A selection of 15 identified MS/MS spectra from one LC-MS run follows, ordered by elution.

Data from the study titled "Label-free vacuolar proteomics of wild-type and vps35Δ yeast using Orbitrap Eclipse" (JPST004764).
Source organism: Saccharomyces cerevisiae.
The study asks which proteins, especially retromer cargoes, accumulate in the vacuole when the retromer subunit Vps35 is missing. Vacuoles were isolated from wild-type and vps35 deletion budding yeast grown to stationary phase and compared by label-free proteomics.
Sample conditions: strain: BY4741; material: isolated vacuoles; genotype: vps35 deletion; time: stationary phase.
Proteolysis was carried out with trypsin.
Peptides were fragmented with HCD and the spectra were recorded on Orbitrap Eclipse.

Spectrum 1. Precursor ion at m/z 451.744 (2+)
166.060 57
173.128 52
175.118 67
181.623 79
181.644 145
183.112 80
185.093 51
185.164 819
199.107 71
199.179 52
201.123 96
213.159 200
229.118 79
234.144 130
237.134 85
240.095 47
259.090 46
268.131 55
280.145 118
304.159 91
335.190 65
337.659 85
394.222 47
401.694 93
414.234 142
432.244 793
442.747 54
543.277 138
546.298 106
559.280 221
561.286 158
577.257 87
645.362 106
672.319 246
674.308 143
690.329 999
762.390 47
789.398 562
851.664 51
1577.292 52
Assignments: 234.144 -> y2 | 335.190 -> y3 | 432.244 -> y4 | 561.286 -> y5 | 690.329 -> y6 | 789.398 -> y7 | 213.159 -> b2 | 414.234 -> y4-H2O | 543.277 -> y5-H2O | 672.319 -> y6-H2O | 185.164 -> a2 | 199.107 -> int(PT) | 201.123 -> int(VE-CO) | 229.118 -> int(VE) | 259.090 -> int(EE)
Best match: IVEEPTSK (99%)
Bonds covered: 6 of 7
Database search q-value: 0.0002
Order not shown by the fragments: S7-K8

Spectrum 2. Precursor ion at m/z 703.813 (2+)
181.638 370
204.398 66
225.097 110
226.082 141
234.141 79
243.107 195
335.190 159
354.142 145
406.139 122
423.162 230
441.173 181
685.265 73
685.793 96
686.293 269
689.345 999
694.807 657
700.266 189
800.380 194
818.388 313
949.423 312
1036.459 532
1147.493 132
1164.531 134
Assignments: 234.141 -> y2 | 335.190 -> y3 | 689.345 -> y6 | 818.388 -> y7 | 949.423 -> y8 | 1036.459 -> y9 | 1164.531 -> y10 | 243.107 -> b2 | 800.380 -> y7-H2O | 1147.493 -> y10-NH3 | 225.097 -> b2-H2O | 226.082 -> b2-NH3 | 354.142 -> b3-NH3 | 441.173 -> b4-NH3 | 700.266 -> b6-H2O | 694.807 -> parent-H2O^2
Best match: QNQSMEPQETSK (99%)
Bonds covered: 7 of 11
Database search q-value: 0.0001
Order not shown by the fragments: Q1-N2, P7-E9, S11-K12

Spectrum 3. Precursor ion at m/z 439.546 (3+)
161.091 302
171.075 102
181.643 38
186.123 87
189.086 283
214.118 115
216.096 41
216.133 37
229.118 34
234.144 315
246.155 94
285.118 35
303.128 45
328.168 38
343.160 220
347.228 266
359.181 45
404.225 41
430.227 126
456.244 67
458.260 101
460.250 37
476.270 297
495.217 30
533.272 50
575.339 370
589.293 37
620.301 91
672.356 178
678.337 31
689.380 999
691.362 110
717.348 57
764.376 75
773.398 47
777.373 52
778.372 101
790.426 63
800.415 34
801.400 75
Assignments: 404.225 -> y3 | 533.272 -> y4 | 620.301 -> y5 | 717.348 -> y6 | 359.181 -> y6^2
Best match: M[Oxidation]THTLPSEQTR (90%)
Bonds covered: 4 of 10
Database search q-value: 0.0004
Order not shown by the fragments: M1-L5, Q9-R11

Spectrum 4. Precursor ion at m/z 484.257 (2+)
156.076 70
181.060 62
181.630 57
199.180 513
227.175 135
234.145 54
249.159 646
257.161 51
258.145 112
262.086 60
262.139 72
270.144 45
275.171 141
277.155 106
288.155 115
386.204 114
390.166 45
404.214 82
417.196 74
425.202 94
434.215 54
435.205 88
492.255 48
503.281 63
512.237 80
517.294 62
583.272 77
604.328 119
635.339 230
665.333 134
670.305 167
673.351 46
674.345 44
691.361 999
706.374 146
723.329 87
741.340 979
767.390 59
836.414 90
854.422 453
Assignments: 262.139 -> y2 | 425.202 -> y3 | 512.237 -> y4 | 583.272 -> y5 | 670.305 -> y6 | 741.340 -> y7 | 854.422 -> y8 | 227.175 -> b2 | 706.374 -> b7 | 723.329 -> y7-H2O | 836.414 -> y8-H2O | 199.180 -> a2
Best match: IIASASYDK (99%)
Bonds covered: 7 of 8
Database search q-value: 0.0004
Order not shown by the fragments: D8-K9
Probably mixed in: LYSSIEQK, 2+, precursor 484.26. Ions: 275.171 -> y2 | 277.155 -> b2 | 404.214 -> y3 | 517.294 -> y4 | 604.328 -> y5 | 691.361 -> y6

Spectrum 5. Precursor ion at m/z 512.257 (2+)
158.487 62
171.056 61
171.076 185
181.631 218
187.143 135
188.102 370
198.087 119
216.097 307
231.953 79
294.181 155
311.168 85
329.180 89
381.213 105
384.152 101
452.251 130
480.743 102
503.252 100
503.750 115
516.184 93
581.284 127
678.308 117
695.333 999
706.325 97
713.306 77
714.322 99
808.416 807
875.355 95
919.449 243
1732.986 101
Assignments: 294.181 -> y2 | 381.213 -> y3 | 452.251 -> y4 | 581.284 -> y5 | 695.333 -> y6 | 808.416 -> y7 | 216.097 -> b2 | 329.180 -> b3 | 678.308 -> y6-NH3 | 198.087 -> b2-H2O | 311.168 -> b3-H2O | 713.306 -> b7-NH3 | 188.102 -> a2 | 503.252 -> parent-H2O^2 | 503.750 -> parent-NH3^2
Best match: NTINEASFK (99%)
Bonds covered: 6 of 8
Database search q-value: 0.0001
Order not shown by the fragments: N1-T2, F8-K9

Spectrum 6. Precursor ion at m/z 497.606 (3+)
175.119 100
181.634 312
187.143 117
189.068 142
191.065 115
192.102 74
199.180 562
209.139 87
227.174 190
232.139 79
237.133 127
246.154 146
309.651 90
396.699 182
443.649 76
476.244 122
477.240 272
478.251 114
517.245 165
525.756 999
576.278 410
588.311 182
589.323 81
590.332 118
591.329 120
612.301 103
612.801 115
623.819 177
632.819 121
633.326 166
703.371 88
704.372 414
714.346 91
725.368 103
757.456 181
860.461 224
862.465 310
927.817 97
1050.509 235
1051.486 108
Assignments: 175.119 -> y1 | 588.311 -> y5 | 725.368 -> y6 | 477.240 -> y8^2 | 1050.509 -> y9 | 525.756 -> y9^2 | 576.278 -> y10^2 | 632.819 -> y11^2 | 227.174 -> b2 | 517.245 -> y9-NH3^2 | 623.819 -> y11-H2O^2 | 199.180 -> a2 | 633.326 -> y11^2 13C
Best match: IILTPNNHGELNR (99%)
Bonds covered: 7 of 12
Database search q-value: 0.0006
Order not shown by the fragments: G9-N12

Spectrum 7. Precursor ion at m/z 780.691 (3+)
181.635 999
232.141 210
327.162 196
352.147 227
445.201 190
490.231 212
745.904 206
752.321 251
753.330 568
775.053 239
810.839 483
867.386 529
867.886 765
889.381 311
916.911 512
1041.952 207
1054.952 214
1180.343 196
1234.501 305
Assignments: 232.141 -> y2 | 752.321 -> y6 | 889.381 -> y7 | 445.201 -> y7^2 | 1234.501 -> y10 | 753.330 -> y13^2 | 810.839 -> y14^2 | 867.386 -> y15^2 | 916.911 -> b17^2 | 327.162 -> b4-H2O | 490.231 -> b5-H2O | 867.886 -> y15^2 13C
Best match: GVTSYVLDTGIDTEHEDFEGR (90%)
Bonds covered: 8 of 20
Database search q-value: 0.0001
Order not shown by the fragments: G1-V6, T9-I11, D12-E14, E16-D17, F18-E19, G20-R21

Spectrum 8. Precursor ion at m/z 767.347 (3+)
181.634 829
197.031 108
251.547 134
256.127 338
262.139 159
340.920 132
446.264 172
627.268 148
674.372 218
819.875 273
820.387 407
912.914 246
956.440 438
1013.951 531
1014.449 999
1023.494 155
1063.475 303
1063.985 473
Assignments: 262.139 -> y2 | 446.264 -> y4 | 674.372 -> y6 | 1023.494 -> y9 | 819.875 -> y14^2 | 912.914 -> y15^2 | 956.440 -> y16^2 | 1013.951 -> y17^2 | 1063.475 -> y18^2 | 256.127 -> b3-H2O | 1014.449 -> y17^2 13C | 1063.985 -> y18^2 13C
Best match: SSVDSWSERNESDFVEALDK (90%)
Bonds covered: 9 of 19
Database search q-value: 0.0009
Order not shown by the fragments: S7-E11, S12-F14, V15-E16, A17-L18, D19-K20

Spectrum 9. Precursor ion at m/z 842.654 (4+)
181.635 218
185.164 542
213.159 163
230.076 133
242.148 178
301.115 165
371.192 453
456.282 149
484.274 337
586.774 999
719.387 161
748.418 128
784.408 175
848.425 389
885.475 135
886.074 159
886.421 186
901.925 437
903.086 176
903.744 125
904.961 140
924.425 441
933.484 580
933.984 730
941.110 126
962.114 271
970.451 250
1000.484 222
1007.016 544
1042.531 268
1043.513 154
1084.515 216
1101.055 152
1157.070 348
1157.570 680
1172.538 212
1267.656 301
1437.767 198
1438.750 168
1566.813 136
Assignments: 1172.538 -> y9 | 586.774 -> y9^2 | 901.925 -> y15^2 | 970.451 -> y16^2 | 886.074 -> y22^3 | 924.425 -> y23^3 | 962.114 -> y24^3 | 242.148 -> b3 | 371.192 -> b4 | 484.274 -> b5 | 456.282 -> a5
Best match: LGAELIDM[Oxidation]DQVQVHPTGFIDPNDRENNWK (90%)
Bonds covered: 8 of 28
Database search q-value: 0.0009
Order not shown by the fragments: L1-A3, M8-V13, P15-D20, P21-K29

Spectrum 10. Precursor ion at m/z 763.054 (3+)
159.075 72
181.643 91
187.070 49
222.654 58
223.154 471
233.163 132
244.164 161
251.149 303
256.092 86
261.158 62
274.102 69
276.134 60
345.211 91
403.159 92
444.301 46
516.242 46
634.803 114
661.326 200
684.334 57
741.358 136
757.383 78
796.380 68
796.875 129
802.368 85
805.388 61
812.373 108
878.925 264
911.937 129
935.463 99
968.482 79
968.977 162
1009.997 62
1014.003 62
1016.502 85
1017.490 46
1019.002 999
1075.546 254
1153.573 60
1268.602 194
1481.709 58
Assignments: 444.301 -> y3 | 222.654 -> y3^2 | 661.326 -> y11^2 | 911.937 -> y15^2 | 968.482 -> y16^2 | 1019.002 -> y17^2 | 1075.546 -> y18^2 | 251.149 -> b2 | 1009.997 -> y17-H2O^2 | 223.154 -> a2 | 757.383 -> parent-NH3^3 | 403.159 -> int(WDT) | 516.242 -> int(LWDT) | 968.977 -> y16^2 13C
Best match: HITLSLWDTAGQEEFDRLR (90%)
Bonds covered: 6 of 18
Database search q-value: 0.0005
Order not shown by the fragments: S5-D8, T9-D16, R17-R19

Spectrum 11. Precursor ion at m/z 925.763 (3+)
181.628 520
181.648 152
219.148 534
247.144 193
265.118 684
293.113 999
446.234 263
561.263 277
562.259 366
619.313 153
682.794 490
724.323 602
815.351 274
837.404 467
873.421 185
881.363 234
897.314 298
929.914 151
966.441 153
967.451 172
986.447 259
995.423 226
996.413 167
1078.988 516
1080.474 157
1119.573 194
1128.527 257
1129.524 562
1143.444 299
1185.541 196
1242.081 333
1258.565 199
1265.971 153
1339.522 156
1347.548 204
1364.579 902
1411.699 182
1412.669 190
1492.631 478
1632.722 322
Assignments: 562.259 -> y5 | 881.363 -> y8 | 995.423 -> y9 | 1364.579 -> y13 | 682.794 -> y13^2 | 1492.631 -> y15 | 815.351 -> y16^2 | 1078.988 -> y20^2 | 1128.527 -> y21^2 | 1185.541 -> y22^2 | 1242.081 -> y23^2 | 293.113 -> b2 | 619.313 -> b5 | 1411.699 -> b12 | 1347.548 -> y13-NH3 | 967.451 -> b18-H2O^2 | 265.118 -> a2
Best match: YELNVWLDLHGAPGSQNGFDNSGER (90%)
Bonds covered: 10 of 24
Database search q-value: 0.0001
Order not shown by the fragments: Y1-E2, W6-L9, G11-A12, P13-Q16, G18-D20, N21-R25

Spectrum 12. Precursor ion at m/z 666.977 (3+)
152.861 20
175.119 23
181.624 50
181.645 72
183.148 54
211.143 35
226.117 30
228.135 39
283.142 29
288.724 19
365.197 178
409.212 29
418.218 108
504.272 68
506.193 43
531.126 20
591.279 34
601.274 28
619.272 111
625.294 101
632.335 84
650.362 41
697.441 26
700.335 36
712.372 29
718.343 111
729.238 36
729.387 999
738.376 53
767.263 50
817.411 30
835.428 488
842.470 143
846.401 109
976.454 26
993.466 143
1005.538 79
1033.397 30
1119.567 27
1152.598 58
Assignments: 175.119 -> y1 | 409.212 -> y3 | 625.294 -> y5 | 738.376 -> y6 | 835.428 -> y7 | 418.218 -> y7^2 | 1119.567 -> y10 | 767.263 -> b6 | 817.411 -> y7-H2O | 1033.397 -> b9-H2O
Best match: TDENC[Carbamidomethyl]FIGNIPLSEFSR (90%)
Bonds covered: 7 of 16
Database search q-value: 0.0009
Order not shown by the fragments: T1-F6, G8-I10, S13-E14, F15-S16

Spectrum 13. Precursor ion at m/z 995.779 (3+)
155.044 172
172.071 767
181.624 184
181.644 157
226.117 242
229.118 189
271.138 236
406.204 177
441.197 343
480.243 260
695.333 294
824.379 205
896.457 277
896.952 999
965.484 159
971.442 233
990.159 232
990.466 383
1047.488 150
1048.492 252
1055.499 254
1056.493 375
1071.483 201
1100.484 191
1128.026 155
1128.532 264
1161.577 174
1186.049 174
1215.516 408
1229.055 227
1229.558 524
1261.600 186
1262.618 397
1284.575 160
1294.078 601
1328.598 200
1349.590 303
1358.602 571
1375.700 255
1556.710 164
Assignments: 480.243 -> y4 | 695.333 -> y6 | 824.379 -> y7 | 971.442 -> y8 | 1100.484 -> y9 | 1215.516 -> y10 | 1328.598 -> y11 | 1556.710 -> y13 | 1071.483 -> y18^2 | 1128.026 -> y19^2 | 1229.055 -> y21^2 | 172.071 -> b2 | 271.138 -> b3 | 1284.575 -> y22-H2O^2 | 1349.590 -> y23-NH3^2 | 155.044 -> b2-NH3 | 1128.532 -> y19^2 13C | 1229.558 -> y21^2 13C
Best match: GNVEESDLYGIDHDLIDEFESQGFEK (99%)
Bonds covered: 13 of 25
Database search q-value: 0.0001
Order not shown by the fragments: G1-N2, S6-D7, Y9-H13, D14-L15, S21-Q22, G23-K26

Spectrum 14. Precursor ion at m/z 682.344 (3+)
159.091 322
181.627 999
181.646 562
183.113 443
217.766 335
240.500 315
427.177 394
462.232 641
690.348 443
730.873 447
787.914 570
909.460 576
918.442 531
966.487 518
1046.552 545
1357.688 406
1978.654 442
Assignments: 462.232 -> y3 | 690.348 -> y5 | 918.442 -> y7 | 1046.552 -> y8 | 730.873 -> y11^2 | 909.460 -> y14^2 | 966.487 -> y15^2 | 159.091 -> imm(W)
Best match: LNDEILDWKDIIDWEK (90%)
Bonds covered: 7 of 15
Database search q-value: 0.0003
Order not shown by the fragments: D3-I5, L6-W8, D10-I11, I12-D13, W14-K16

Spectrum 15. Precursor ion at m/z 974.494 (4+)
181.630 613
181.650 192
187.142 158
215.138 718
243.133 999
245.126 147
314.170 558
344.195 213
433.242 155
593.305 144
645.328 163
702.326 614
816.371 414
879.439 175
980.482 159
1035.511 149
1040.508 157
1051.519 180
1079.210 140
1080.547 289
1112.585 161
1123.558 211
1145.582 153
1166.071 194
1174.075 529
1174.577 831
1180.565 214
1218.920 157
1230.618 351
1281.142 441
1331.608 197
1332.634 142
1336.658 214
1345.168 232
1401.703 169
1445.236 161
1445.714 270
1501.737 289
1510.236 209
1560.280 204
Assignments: 702.326 -> y6 | 816.371 -> y7 | 1331.608 -> y12 | 1501.737 -> y14 | 1051.519 -> y19^2 | 1123.558 -> y21^2 | 1174.075 -> y22^2 | 1230.618 -> y23^2 | 1281.142 -> y24^2 | 1345.168 -> y25^2 | 1401.703 -> y26^2 | 1445.236 -> y27^2 | 1560.280 -> y29^2 | 1040.508 -> y29^3 | 1145.582 -> y32^3 | 243.133 -> b2 | 314.170 -> b3 | 1336.658 -> y25-NH3^2 | 645.328 -> b6-H2O | 215.138 -> a2 | 1174.577 -> y22^2 13C
Best match: IEAFTTLTESLQTLTSGVNHLHGISSELVNPIDDDK (90%)
Bonds covered: 16 of 35
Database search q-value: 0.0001
Order not shown by the fragments: I1-E2, T5-L7, T8-E9, S16-G17, V18-H22, G23-I24, S25-V29, P31-K36